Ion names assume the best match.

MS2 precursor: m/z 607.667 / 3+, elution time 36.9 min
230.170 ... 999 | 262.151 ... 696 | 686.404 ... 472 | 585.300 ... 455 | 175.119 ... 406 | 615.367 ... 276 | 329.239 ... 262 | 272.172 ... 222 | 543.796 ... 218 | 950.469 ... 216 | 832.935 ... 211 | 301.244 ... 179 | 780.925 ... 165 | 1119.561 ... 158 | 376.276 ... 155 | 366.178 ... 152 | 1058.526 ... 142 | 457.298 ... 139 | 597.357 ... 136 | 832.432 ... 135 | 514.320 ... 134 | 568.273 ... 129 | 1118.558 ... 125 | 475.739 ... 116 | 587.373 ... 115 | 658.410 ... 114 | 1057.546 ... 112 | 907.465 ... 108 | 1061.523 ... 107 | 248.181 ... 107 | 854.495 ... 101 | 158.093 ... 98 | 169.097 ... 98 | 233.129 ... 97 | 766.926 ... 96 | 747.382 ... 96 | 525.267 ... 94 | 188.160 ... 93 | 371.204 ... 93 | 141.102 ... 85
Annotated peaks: 230.170 cleaved tag, 262.151 y2, 686.404 b5, 585.300 y5, 175.119 y1, 615.367 b4, 329.239 b1, 950.469 y8-NH3, 301.244 a1, 1119.561 y10-NH3 13C, 457.298 b2, 597.357 b4-H2O, 514.320 b3, 568.273 y5-NH3, 1118.558 y10-NH3, 475.739 y8-NH3++, 587.373 a4, 658.410 a5, 854.495 b7, 158.093 y1-NH3, 169.097 int(AP), 371.204 y6++, 141.102 int(AP-CO)
Suggested sequence: (+229.16)-VQGTAPAPERPPESR [confident, 99%]
Theoretical neutral mass: 1819.9743 Da
Bonds covered: 10 of 14
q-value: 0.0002
Protein's organism: Mus musculus
Order not fixed by the main ion series: P6-A7, P8-E9, P11-E13

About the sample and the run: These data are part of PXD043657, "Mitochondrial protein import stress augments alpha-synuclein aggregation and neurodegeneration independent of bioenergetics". Derived from Mus musculus. Sample conditions: material: spinal cord, Triton X-100 insoluble fraction; extract: 0.5% Triton X-100 insoluble fraction. Protease used: trypsin. The peptides were measured on Orbitrap Fusion Lumos.